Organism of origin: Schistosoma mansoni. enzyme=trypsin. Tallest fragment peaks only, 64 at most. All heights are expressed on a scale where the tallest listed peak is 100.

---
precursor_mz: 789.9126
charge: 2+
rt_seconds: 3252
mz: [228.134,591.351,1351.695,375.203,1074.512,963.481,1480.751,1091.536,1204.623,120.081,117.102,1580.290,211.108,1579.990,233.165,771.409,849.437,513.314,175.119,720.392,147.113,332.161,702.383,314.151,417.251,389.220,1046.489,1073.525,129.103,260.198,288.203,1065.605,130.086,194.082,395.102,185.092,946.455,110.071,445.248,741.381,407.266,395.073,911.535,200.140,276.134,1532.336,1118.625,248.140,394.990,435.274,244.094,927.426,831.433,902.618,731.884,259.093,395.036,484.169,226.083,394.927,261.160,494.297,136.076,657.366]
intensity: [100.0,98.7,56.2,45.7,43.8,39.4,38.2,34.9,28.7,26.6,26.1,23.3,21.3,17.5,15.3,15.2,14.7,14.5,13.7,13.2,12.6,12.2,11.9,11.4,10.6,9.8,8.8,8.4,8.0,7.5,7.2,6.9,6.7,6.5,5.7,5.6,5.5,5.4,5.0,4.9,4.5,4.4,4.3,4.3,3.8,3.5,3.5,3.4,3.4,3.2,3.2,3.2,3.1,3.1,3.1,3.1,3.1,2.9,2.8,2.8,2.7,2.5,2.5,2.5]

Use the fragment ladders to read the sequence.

Precursor at m/z 789.9126 and 2+, hence neutral mass 1577.811 Da.

y ladder as read from the C-terminus, with water plus a proton (19.018) as the base:
y1 147.113: +128.095 = K
y2 260.198: +113.085 = L/I
y3 407.266: +147.068 = F
y4 494.297: +87.031 = S
y5 591.351: +97.054 = P
y6 720.392: +129.041 = E
y7 849.437: +129.045 = E
y8 963.481: +114.044 = N
y9 1091.536: +128.055 = Q
y10 1204.623: +113.087 = L/I
y11 1351.695: +147.072 = F
Final y -> MH+: 227.12 = a mass that would fit A + R, or L/I + N, or Q + V

Reading from the N-terminal end, the b series starts at a proton (1.007):
b2 228.134: +227.127 = a mass that would fit A + R, or L/I + N, or Q + V
b3 375.203: +147.069 = F

These steps get as far as (227.127 Da)FLQNEEPSFLK, leaving the gaps open. Read L as L or I.

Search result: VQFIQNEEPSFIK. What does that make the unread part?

227.127 = VQ (calculated 227.127)
The whole peptide comes to 1577.809 Da, against 1577.811 measured.

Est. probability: 0.99
Matched peaks:
147.113 → y1
260.198 → y2
407.266 → y3
494.297 → y4
591.351 → y5
720.392 → y6
849.437 → y7
963.481 → y8
1091.536 → y9
1204.623 → y10
1351.695 → y11
228.134 → b2
375.203 → b3
129.103 → y1-H2O
130.086 → y1-NH3
702.383 → y6-H2O
831.433 → y7-H2O
946.455 → y8-NH3
1073.525 → y9-H2O
1074.512 → y9-NH3
211.108 → b2-NH3
200.140 → a2
185.092 → PS internal
226.083 → NE-H2O internal
233.165 → FI-CO internal
244.094 → NE internal
248.140 → QF-CO internal
259.093 → EE internal
261.160 → FI internal
276.134 → QF internal
314.151 → PSF-H2O internal
332.161 → PSF internal
389.220 → QFI internal
445.248 → PSFI internal
120.081 → imm. F